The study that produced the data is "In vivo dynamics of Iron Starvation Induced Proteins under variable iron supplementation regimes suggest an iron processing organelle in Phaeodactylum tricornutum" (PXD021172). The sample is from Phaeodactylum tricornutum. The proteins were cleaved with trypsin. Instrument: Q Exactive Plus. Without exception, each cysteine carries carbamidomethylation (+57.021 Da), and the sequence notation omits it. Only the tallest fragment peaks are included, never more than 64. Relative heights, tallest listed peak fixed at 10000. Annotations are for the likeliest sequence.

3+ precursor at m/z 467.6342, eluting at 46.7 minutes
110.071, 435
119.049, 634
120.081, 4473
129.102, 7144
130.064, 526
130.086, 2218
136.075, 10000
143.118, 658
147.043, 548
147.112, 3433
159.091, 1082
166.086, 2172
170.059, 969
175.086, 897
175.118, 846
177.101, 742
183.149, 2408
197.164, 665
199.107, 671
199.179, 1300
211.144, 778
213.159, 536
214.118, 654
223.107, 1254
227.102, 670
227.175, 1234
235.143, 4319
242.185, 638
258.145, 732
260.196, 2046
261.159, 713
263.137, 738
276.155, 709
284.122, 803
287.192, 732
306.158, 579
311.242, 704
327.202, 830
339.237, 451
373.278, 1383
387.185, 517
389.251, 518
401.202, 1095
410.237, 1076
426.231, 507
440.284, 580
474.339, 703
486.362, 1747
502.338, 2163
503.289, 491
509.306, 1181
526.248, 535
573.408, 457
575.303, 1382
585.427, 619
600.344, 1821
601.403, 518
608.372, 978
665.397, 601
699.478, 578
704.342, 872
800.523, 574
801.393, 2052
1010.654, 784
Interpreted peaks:
y1-H2O	129.102
y1-NH3	130.086
imm(Y)	136.075
y1	147.112
a2	235.143
y2-H2O	242.185
y2	260.196
b2	263.137
int. NVL	327.202
int. KPI	339.237
y3	373.278
int. PITN	426.231
int. KPIT	440.284
y4	486.362
y5	585.427
y6	699.478
y7	800.523
y9	1010.654
Possible peptides:
- YVKPITNVLLLK [firm]
Modifications: none
Calculated mass: 1399.8803 Da
Mass error: +0.4 ppm
Bonds covered: 9 of 11
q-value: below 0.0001
Taxon: Phaeodactylum tricornutum
Precursor neutral mass: 1399.881 Da
Stretches of unproven order: Y1-V2, P4-I5